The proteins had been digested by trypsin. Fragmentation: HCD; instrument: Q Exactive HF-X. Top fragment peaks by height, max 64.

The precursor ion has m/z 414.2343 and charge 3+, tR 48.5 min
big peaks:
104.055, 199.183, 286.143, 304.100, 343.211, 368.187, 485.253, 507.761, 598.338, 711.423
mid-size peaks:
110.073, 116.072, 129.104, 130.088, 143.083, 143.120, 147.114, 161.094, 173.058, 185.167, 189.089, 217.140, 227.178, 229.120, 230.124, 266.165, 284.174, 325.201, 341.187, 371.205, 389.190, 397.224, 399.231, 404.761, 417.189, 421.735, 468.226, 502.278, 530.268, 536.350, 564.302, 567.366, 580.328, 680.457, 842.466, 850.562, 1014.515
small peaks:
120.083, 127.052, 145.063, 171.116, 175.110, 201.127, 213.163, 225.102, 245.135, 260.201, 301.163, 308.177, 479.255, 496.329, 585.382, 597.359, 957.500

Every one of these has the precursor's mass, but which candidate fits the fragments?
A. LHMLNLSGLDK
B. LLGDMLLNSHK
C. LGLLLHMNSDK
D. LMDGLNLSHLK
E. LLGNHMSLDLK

B; LLGDMLLNSHK.

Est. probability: 0.99
Assignments:
* 104.055 = M immonium
* 110.073 = H immonium
* 129.104 = y1-H2O
* 130.088 = y1-NH3
* 143.120 = LG-CO internal
* 145.063 = GD-CO internal
* 147.114 = y1
* 171.116 = LG internal
* 173.058 = GD internal
* 199.183 = a2
* 217.140 = ML-CO internal
* 225.102 = SH internal
* 227.178 = b2
* 245.135 = ML internal
* 266.165 = y2-H2O
* 284.174 = y2
* 286.143 = LGD internal
* 304.100 = GDM internal
* 371.205 = y3
* 399.231 = b4
* 421.735 = y7²⁺
* 468.226 = y4-NH3
* 479.255 = y8²⁺
* 485.253 = y4
* 502.278 = a5
* 507.761 = y9²⁺
* 530.268 = b5
* 564.302 = y10²⁺
* 580.328 = y5-H2O
* 598.338 = y5
* 711.423 = y6
* 842.466 = y7
* 1014.515 = y9
Probable co-eluting peptide: TSTTGLLAHVLK, 3+, precursor 414.25. Ions: b2 189.089, y2 260.201, y4 496.329, y5 567.366, y6 680.457, y8 850.562